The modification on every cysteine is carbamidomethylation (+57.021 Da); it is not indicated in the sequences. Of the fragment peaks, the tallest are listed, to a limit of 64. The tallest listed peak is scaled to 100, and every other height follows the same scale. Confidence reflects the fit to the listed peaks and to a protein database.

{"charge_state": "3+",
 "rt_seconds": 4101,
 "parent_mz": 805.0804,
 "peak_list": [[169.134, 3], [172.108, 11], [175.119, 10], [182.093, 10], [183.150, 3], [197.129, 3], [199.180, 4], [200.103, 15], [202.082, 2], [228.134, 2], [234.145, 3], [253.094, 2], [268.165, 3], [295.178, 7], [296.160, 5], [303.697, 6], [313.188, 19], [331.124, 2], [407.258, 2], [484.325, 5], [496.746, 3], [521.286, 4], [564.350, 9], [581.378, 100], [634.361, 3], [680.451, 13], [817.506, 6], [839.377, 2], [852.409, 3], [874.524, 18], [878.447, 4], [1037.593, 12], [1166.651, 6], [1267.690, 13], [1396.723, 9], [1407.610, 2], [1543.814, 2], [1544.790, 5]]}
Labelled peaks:
175.119 y1 +R
484.325 y4 +PVL
581.378 y5 +P
680.451 y6 +V
817.506 y7 +H
874.524 y8 +G
1037.593 y9 +Y
1267.690 y11 +TE
1396.723 y12 +E
200.103 b2 +QA
313.188 b3 +I
564.350 y5-NH3
182.093 b2-H2O
295.178 b3-H2O
296.160 b3-NH3
172.108 a2
169.134 internal-VP-CO
197.129 internal-VP
202.082 internal-NS
228.134 internal-IN
331.124 internal-NSE
Best candidate: QAIINSENFETEYGHVPPVLR
Confidence: near certain, 99%
Also possible: nothing close
Modified residues: none | Formula: C108H165N29O34 | Error: +5.0 ppm | Bond coverage: 11 of 20

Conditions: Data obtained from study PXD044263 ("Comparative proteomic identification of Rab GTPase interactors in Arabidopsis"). Sample: Arabidopsis thaliana. The study sought candidate interactors of post-Golgi Rab GTPases in Arabidopsis roots. GFP-tagged RAB-A5c, RAB-A2a and RAB-G3f were pulled down with anti-GFP beads from crosslinked microsomes, with untagged wild-type Col-0 plants as control, about three replicates per line. Interactor lists were ranked by comparing the proteomes. Conditions of this sample: strain: Col-0; material: roots; treatment: naphthyl acetic acid; dose: 5 µM; time: 3 days after treatment (17 days growth); medium: 0.3x Murashige and Skoog, 1% sucrose, liquid; extract: anti-GFP co-immunoprecipitation of crosslinked microsomes. Digestion of the proteins employed trypsin. The mass spectrometer used for acquisition was Q Exactive.